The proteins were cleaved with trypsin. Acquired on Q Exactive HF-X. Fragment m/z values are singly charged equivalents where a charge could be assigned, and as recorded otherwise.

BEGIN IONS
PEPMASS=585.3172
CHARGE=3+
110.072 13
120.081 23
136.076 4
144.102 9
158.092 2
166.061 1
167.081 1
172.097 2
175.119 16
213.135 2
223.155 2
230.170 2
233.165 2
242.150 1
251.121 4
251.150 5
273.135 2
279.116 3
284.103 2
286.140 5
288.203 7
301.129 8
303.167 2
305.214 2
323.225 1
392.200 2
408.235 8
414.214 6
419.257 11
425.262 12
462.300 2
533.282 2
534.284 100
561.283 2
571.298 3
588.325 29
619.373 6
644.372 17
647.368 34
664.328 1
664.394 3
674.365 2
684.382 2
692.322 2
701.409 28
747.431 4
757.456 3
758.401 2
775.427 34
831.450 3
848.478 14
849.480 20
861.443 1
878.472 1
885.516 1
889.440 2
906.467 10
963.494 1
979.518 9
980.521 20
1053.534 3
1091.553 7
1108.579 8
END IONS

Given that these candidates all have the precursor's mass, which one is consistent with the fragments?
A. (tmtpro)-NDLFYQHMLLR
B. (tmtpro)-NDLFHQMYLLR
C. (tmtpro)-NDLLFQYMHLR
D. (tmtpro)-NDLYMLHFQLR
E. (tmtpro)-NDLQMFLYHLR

E; (tmtpro)-NDLQMFLYHLR. Matched b and y fragment ions: 5 for A, 5 for B, 7 for C, 5 for D and 14 for E.

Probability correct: 99%
Fragment matches:
y1 +R	175.119
y2 +L	288.203
y3 +H	425.262
y3^2+	213.135
y4 +Y	588.325
y5 +L	701.409
y6 +F	848.478
y7 +M	979.518
b1 +(tmtpro)-N	419.257
b2 +D	534.284
b3 +L	647.368
b4 +Q	775.427
b5 +M	906.467
b6 +F	1053.534
y1-NH3	158.092
y3-NH3	408.235
y4-NH3	571.298
y5-NH3	684.382
y6-NH3	831.450
b4-NH3	758.401
b5-NH3	889.440
a3	619.373
a4	747.431
a5	878.472
int(HL-CO)	223.155
int(LQ)	242.150
int(MF-CO)	251.121
int(HL)	251.150
int(YH-CO)	273.135
int(MF)	279.116
int(YH)	301.129
int(MFL)	392.200
int(LYH)	414.214
int(FLYH)	561.283
Imm-H	110.072
Imm-F	120.081
Imm-Y	136.076
cleaved tag	305.214